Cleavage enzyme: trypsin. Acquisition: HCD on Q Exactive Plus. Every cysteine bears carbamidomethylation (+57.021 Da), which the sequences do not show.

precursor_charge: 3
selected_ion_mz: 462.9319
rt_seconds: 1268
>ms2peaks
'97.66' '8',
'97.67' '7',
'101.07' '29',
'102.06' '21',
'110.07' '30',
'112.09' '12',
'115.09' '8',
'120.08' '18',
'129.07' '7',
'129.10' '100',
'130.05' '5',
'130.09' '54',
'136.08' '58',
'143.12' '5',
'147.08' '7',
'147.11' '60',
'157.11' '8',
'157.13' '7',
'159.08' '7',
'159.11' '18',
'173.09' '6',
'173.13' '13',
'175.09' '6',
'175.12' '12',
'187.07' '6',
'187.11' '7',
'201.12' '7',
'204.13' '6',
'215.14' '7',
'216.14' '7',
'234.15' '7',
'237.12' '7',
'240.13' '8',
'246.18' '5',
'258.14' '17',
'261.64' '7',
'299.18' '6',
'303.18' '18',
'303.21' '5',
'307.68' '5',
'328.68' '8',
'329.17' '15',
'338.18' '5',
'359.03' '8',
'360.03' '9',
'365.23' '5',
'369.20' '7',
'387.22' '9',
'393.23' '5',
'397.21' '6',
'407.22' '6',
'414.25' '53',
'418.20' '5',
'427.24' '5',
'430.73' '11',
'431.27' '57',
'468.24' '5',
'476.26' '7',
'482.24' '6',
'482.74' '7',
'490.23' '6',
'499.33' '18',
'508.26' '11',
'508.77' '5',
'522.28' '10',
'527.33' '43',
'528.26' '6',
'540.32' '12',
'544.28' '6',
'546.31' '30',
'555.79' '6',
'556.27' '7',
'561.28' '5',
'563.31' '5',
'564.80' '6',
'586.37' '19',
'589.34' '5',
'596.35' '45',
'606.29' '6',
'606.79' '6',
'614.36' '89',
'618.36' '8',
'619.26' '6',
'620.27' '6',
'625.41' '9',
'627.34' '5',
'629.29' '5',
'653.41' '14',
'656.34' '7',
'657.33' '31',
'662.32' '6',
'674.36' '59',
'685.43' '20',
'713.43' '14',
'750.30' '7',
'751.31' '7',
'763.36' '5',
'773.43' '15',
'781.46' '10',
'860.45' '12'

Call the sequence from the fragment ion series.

A neutral mass of 1385.774 Da follows from the precursor at m/z 462.9319 with charge 3+.

Here is the y series, read from the C-terminus and starting from water plus a proton (19.018):
y1 147.11: +128.09 = K
y2 303.21: +156.10 = R
y3 431.27: +128.06 = Q
y4 546.31: +115.04 = D
y5 674.36: +128.05 = Q
y6 773.43: +99.07 = V
y7 860.45: +87.02 = S
Last y ion to whole peptide (MH+): 526.33 = residues left unassigned

b series read N-terminus first; origin at a proton (1.007):
b ion 414.25: +413.24 = residues left unassigned
b ion 527.33: +113.08 = L/I
b ion 614.36: +87.03 = S
b ion 713.43: +99.07 = V

Result: [gap 413.24]LSVQDQRK, incomplete where a mass is shown. L is written for L/I.

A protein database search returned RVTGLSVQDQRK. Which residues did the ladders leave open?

413.24: RVTG, 413.239 by calculation
Peptide mass: 1385.774 Da (calculated).

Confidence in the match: 0.99
Annotation: y_1 +K at 147.11; y_2 +R at 303.21; y_3 +Q at 431.27; y_3++ at 216.14; y_4 +D at 546.31; y_5 +Q at 674.36; y_6 +V at 773.43; y_6++ at 387.22; y_7 +S at 860.45; y_7++ at 430.73; b_4 at 414.25; b_5 +L at 527.33; b_6 +S at 614.36; b_6++ at 307.68; b_7 +V at 713.43; y_1-H2O at 129.10; y_1-NH3 at 130.09; y_5-H2O at 656.34; y_5-NH3 at 657.33; y_5-H2O++ at 328.68; y_5-NH3++ at 329.17; b_2-NH3++ at 120.08; b_6-H2O at 596.35; a_5 at 499.33; a_6 at 586.37; a_7 at 685.43; internal TG at 159.08; internal SV-CO at 159.11; internal VT-CO at 173.13; internal SV at 187.11; internal VT at 201.12; internal VTG-H2O at 240.13; internal VTG at 258.14; immonium Q at 101.07; immonium R-NH3 at 112.09